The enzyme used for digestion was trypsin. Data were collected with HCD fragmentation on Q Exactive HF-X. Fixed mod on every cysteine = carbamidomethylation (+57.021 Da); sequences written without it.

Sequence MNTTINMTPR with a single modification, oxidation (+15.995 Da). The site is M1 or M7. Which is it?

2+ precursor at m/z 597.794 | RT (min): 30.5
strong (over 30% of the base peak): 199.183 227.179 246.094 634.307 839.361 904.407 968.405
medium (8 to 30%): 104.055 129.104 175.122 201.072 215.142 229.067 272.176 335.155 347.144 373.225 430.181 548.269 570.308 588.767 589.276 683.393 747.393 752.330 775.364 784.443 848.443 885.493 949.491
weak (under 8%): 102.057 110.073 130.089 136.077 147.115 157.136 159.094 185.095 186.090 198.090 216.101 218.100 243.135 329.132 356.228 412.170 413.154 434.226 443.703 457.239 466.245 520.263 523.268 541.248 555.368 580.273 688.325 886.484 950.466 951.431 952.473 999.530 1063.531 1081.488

The modification sits at M7, so the peptide is MNTTINM(+15.99)TPR. Putting the modification on M7 matches b2 at 246.094, y5 at 634.307 and y6 at 747.393; putting it on M1 does not.

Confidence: very high
Peak labels:
175.122,y1
272.176,y2
373.225,y3
520.263,y4
634.307,y5
747.393,y6
848.443,y7
949.491,y8
1063.531,y9
246.094,b2
347.144,b3
570.308,y5-CH4SO
683.393,y6-CH4SO
784.443,y7-CH4SO
885.493,y8-CH4SO
466.245,y8-H2O 2+
999.530,y9-CH4SO
523.268,y9-H2O 2+
229.067,b2-NH3
329.132,b3-H2O
430.181,b4-H2O
218.100,a2
589.276,precursor-NH3 2+
104.055,immonium M